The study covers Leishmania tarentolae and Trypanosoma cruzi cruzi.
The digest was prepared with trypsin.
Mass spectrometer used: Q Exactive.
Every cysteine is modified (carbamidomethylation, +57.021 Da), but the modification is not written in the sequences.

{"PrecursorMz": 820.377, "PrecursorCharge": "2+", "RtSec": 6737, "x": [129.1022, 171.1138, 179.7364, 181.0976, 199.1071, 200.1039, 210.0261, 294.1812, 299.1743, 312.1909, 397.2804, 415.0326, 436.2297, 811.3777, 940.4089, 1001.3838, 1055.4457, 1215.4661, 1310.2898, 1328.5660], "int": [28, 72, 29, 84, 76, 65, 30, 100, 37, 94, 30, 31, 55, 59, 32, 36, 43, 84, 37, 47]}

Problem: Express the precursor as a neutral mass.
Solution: That works out to 1638.739 Da: (m/z − 1.00728) × 2.

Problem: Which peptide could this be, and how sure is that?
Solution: PTLLCDEPYDFNR [0.99]

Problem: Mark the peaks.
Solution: 436.2297 is y(3), 811.3777 is y(6), 940.4089 is y(7), 1055.4457 is y(8), 1215.4661 is y(9), 1328.5660 is y(10), 199.1071 is b(2), 312.1909 is b(3), 181.0976 is b(2)-H2O, 294.1812 is b(3)-H2O, 171.1138 is a(2)

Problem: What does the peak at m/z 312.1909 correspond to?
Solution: m/z 312.1909, ion b(3), the first 3 residues (PTL), charge 1+.

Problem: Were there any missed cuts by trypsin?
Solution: No, none.

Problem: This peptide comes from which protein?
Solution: Large ribosomal subunit protein uL4m (LtaPh_1112600, A0A640KBE3, Leishmania tarentolae), residues 303 to 315.

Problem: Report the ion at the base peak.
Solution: The identity of the m/z 294.1812 peak is b(3)-H2O: the first 3 residues (PTL), charge 1+ after loss of water.